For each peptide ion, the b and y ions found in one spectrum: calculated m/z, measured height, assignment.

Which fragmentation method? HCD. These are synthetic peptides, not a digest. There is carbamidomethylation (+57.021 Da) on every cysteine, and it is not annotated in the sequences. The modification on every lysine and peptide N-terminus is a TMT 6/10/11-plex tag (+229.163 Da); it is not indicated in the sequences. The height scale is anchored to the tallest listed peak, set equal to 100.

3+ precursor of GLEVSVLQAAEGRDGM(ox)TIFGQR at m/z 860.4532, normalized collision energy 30
* 175.12:100 y1
* 529.32:50 b3
* 627.31:50 y11++
* 715.42:50 b5
* 814.49:100 b6
* 827.95:100 b14++
* 856.46:100 b15++
* 925.46:50 y8
* 976.49:50 y18++

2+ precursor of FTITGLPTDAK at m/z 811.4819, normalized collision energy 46
* 376.28:32 y1
* 377.24:92 b1
* 447.31:75 y2
* 478.29:100 b2
* 562.34:12 y3
* 591.37:30 b3
* 663.39:6 y4
* 692.42:30 b4
* 749.44:41 b5
* 760.44:33 y5
* 862.52:6 b6
* 873.52:2 y6
* 930.55:2 y7
* 1031.59:2 y8

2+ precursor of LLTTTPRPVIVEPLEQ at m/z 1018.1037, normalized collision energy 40
* 147.08:20 y1
* 276.12:8 y2
* 343.25:100 b1
* 389.20:3 y3
* 456.34:43 b2
* 486.26:20 y4
* 555.35:2 b8++
* 557.39:21 b3
* 604.88:7 b9++
* 615.30:1 y5
* 658.43:20 b4
* 661.42:12 b10++
* 710.96:11 b11++
* 759.48:33 b5
* 775.48:26 b12++
* 824.01:11 b13++
* 880.55:4 b14++
* 945.07:3 b15++
* 1012.64:2 b7
* 1276.73:11 y11
* 1321.84:2 b10
* 1377.77:2 y12
* 1420.91:2 b11
* 1549.95:7 b12
* 1579.87:6 y14
* 1692.95:4 y15

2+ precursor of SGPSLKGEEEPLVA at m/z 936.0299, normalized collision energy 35
* 189.12:5 y2
* 302.21:1 y3
* 317.20:12 b1
* 374.22:8 b2
* 399.26:9 y4
* 471.28:1 b3
* 543.34:5 b7++
* 558.31:5 b4
* 607.86:23 b8++
* 671.39:5 b5
* 672.38:44 b9++
* 736.90:100 b10++
* 785.43:75 b11++
* 841.97:91 b12++
* 891.51:31 b13++
* 1028.65:3 b6
* 1200.67:2 y9
* 1214.71:3 b8
* 1343.76:5 b9
* 1472.80:7 b10
* 1497.84:2 y12
* 1554.86:1 y13

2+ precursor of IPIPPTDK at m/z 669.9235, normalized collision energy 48
* 343.25:89 b1
* 345.21:13 y4++
* 376.28:100 y1
* 393.73:11 y5++
* 440.31:22 b2
* 491.30:21 y2
* 553.39:8 b3
* 592.35:23 y3
* 689.40:49 y4
* 786.46:57 y5
* 899.54:2 y6
* 996.59:1 y7

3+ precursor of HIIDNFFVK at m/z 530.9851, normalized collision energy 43
* 184.12:3 b1++
* 240.66:5 b2++
* 297.20:4 b3++
* 354.72:28 b4++
* 367.23:100 b1
* 376.28:85 y1
* 411.74:11 b5++
* 475.34:78 y2
* 480.31:68 b2
* 485.27:4 b6++
* 593.40:13 b3
* 622.41:30 y3
* 708.42:24 b4
* 769.48:3 y4
* 822.47:21 b5
* 969.54:2 b6

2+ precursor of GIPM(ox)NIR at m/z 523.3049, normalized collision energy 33
* 175.12:68 y1
* 287.19:19 b1
* 288.20:9 y2
* 323.67:1 y5++
* 380.21:5 y6++
* 400.28:100 b2
* 402.25:7 y3
* 549.28:1 y4
* 644.36:12 b4
* 646.33:20 y5
* 758.41:18 b5
* 759.42:9 y6
* 871.49:8 b6

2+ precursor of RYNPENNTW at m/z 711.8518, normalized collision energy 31
* 205.10:25 y1
* 306.14:29 y2
* 380.72:7 b4++
* 386.27:11 b1
* 445.24:36 b5++
* 502.26:49 b6++
* 549.33:6 b2
* 559.28:100 b7++
* 609.81:90 b8++
* 663.27:4 y5
* 663.38:53 b3
* 760.33:14 y6
* 889.47:29 b5
* 1003.52:28 b6
* 1117.56:37 b7
* 1218.61:13 b8

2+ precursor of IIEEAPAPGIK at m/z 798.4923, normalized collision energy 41
* 343.25:51 b1
* 376.28:36 y1
* 456.34:24 b2
* 489.36:6 y2
* 546.38:8 y3
* 585.38:35 b3
* 643.43:100 y4
* 714.42:53 b4
* 785.46:32 b5
* 811.52:33 y6
* 882.56:13 y7
* 953.55:12 b7
* 1011.60:3 y8
* 1107.62:2 b9
* 1140.65:4 y9
* 1220.71:1 b10
* 1253.73:3 y10

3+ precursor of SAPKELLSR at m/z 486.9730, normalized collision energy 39
* 175.12:53 y1
* 262.15:7 y2
* 317.20:17 b1
* 375.24:5 y3
* 388.24:22 b2
* 421.78:25 b4++
* 485.29:1 b3
* 486.30:100 b5++
* 487.81:3 y6++
* 488.32:21 y4
* 536.34:30 y7++
* 542.84:65 b6++
* 571.86:16 y8++
* 599.38:31 b7++
* 617.36:4 y5
* 642.90:32 b8++
* 1071.67:1 y7

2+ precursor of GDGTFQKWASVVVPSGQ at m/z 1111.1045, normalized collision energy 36
* 147.08:8 y1
* 204.10:12 y2
* 287.19:2 b1
* 291.13:11 y3
* 388.18:51 y4
* 402.22:22 b2
* 459.24:2 b3
* 487.25:8 y5
* 560.29:4 b4
* 689.88:19 b8++
* 707.36:4 b5
* 725.40:33 b9++
* 768.91:100 b10++
* 818.45:93 b11++
* 835.41:6 b6
* 867.98:83 b12++
* 917.52:20 b13++
* 1192.67:6 b7
* 1378.75:4 b8
* 1449.79:4 b9
* 1536.82:4 b10
* 1635.89:3 b11
* 1734.96:3 b12
* 1834.03:1 b13